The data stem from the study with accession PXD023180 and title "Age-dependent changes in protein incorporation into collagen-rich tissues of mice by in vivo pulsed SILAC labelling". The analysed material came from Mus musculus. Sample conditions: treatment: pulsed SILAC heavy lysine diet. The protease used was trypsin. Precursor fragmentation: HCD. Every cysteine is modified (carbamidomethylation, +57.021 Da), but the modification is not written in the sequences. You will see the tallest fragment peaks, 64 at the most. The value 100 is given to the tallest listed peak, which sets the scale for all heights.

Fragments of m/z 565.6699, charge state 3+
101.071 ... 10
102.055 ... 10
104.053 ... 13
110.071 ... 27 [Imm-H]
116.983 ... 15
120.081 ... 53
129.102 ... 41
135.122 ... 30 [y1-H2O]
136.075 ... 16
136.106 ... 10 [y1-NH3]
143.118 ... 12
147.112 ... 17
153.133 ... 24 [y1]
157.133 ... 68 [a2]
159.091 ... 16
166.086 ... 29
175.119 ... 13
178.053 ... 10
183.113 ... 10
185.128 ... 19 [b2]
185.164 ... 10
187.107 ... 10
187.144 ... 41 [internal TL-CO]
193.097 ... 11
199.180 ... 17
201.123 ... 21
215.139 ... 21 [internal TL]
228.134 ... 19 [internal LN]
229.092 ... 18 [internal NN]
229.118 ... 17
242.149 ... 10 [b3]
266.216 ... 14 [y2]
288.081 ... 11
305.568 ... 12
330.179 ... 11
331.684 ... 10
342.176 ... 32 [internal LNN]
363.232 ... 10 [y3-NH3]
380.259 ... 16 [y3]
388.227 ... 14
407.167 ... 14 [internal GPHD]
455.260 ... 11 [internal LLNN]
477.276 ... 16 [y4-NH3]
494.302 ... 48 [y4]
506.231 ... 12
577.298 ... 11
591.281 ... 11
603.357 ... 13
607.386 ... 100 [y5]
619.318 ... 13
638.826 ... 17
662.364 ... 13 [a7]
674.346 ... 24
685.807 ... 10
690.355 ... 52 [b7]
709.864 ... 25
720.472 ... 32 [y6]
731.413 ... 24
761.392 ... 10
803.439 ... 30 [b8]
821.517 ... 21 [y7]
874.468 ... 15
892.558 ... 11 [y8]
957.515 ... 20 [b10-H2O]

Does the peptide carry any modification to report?
Yes, specifically a heavy SILAC label on K16.

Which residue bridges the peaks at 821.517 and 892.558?
Delta = 71.041; match: alanine (A) (residue mass 71.037).

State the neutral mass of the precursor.
In daltons, 1693.988, from (m/z − 1.00728) × 3.

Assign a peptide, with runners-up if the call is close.
#1 AIGPHDVLATLLNNLK(+6.02) [99%]

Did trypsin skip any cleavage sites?
No.